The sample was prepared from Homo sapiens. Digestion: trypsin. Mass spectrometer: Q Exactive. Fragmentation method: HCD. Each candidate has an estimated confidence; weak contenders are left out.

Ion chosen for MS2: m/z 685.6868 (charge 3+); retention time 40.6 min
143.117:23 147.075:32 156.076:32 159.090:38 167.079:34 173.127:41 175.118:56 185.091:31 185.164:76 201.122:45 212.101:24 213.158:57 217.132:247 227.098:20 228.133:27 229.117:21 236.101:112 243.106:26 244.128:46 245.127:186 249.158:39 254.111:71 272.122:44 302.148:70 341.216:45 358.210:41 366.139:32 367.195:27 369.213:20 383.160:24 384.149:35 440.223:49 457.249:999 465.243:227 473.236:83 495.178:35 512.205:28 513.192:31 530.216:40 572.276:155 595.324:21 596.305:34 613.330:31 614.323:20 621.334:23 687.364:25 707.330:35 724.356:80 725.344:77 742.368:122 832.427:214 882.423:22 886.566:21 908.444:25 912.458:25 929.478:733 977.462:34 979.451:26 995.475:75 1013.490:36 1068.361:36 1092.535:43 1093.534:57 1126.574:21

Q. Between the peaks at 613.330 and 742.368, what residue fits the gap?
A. The gap amounts to 129.038; the matching residue is glutamate (E) at residue mass 129.043.

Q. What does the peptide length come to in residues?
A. Its length is 19 residues.

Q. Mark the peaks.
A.
  175.118 y1+ +R
  457.249 y4+ +PNA
  572.276 y5+ +D
  832.427 y7+ +FL
  929.478 y8+ +P
  465.243 y8++
  213.158 b2+ +LV
  341.216 b3+ +Q
  613.330 b6+ +NGT
  742.368 b7+ +E
  1013.490 b10+ +PSS
  1126.574 b11+ +L
  440.223 y4-NH3+
  912.458 y8-NH3+
  596.305 b6-NH3+
  724.356 b7-H2O+
  725.344 b7-NH3+
  908.444 b9-H2O+
  995.475 b10-H2O+
  185.164 a2+
  167.079 internal PS-H2O
  173.127 internal SL-CO
  185.091 internal PS
  201.122 internal SL
  212.101 internal PN
  217.132 internal PF-CO
  228.133 internal VQ
  229.117 internal LD
  243.106 internal QN
  245.127 internal PF
  254.111 internal PSS-H2O
  272.122 internal PSS
  358.210 internal LPF
  473.236 internal PFLD

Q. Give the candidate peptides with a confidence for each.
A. LVQNGTEPSSLPFLDPNAR
How sure: very strong
Runners-up: n/a

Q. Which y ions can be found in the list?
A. y1, y4, y5, y7 and y8.

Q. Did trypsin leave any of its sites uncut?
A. Zero.

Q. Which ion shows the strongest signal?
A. Peak m/z 457.249 -> y4+: the last 4 residues (PNAR), charge 1+.

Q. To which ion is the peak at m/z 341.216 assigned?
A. Identity of m/z 341.216: b3+ - the first 3 residues (LVQ), charge 1+.